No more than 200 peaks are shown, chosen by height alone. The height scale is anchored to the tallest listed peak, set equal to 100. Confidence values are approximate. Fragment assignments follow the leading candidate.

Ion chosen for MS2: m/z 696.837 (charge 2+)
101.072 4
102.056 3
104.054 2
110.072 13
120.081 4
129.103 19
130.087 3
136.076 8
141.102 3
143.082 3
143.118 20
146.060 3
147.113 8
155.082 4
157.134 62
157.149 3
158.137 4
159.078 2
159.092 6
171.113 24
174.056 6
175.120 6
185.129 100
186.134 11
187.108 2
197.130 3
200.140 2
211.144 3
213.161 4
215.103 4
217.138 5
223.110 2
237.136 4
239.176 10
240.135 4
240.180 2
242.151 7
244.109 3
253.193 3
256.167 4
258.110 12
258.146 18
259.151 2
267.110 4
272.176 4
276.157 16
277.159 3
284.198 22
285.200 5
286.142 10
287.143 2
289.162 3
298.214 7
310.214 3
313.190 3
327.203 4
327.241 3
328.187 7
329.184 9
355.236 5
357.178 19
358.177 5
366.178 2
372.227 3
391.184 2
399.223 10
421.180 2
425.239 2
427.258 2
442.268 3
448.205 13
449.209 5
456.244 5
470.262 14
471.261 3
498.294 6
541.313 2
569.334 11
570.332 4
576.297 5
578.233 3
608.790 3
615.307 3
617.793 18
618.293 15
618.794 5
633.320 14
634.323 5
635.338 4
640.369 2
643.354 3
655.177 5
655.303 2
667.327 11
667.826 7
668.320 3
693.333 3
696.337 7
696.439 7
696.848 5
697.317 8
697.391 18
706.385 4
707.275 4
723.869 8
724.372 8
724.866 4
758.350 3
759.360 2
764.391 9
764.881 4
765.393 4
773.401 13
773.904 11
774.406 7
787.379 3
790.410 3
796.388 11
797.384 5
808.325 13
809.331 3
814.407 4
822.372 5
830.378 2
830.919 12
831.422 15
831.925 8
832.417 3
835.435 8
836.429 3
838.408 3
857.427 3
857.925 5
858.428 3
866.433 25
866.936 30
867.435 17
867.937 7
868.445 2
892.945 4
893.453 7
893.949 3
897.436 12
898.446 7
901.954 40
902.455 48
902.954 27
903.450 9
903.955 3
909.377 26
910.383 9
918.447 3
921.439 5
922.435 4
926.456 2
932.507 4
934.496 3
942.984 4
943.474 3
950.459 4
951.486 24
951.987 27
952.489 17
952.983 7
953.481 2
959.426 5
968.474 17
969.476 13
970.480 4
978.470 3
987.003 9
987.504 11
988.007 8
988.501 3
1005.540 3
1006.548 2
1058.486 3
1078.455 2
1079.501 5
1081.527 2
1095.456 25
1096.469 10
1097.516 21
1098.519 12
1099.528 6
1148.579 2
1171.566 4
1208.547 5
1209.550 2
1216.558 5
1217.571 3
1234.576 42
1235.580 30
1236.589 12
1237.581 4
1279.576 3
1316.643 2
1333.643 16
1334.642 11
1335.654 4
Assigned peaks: y1 +R at 175.120 | y2 +N at 289.162 | y4 +C(cam)E at 578.233 | y5 +E at 707.275 | y6 +T at 808.325 | y7 +T at 909.377 | y8 +W at 1095.456 | y9 +I at 1208.547 | y10 +A at 1279.576 | b2 +IA at 185.129 | b3 +I at 298.214 | a2 at 157.134 | E immonium at 102.056 | W immonium at 159.092 | a2 isotope at 158.137 | b2 isotope at 186.134 | y6 isotope at 809.331 | y7 isotope at 910.383 | y8 isotope at 1096.469 | y9 isotope at 1209.550
Interpretation: IAIWTTEC(cam)ENR
ID confidence: 99%
Alternatives: none close
Molecular formula: C59H93N17O20S; Calculated monoisotopic mass: 1391.6503 Da; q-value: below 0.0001; Protein's organism: Homo sapiens; Measured neutral mass: 1391.659 Da; Residues whose order the peaks leave open: C8-E9

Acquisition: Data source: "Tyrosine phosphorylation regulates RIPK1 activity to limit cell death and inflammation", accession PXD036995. The biological material was derived from Homo sapiens. The study asks how tyrosine phosphorylation of RIPK1 regulates TNF-induced cell death and inflammation. For the proteomics part, Flag-tagged human RIPK1 was overexpressed in HEK293T cells and immunoprecipitated to identify associated proteins, including candidate kinases, by LC-MS/MS of excised gel bands. Sample details: strain: HEK293T; material: cells; genotype: overexpression of Flag-tagged human RIPK1; treatment: anti-Flag pull-down of Flag-RIPK1; extract: anti-Flag immunoprecipitate, in-gel tryptic digest. Digestion protease: trypsin. Peptides were fragmented with HCD and the spectra were recorded on Orbitrap Fusion.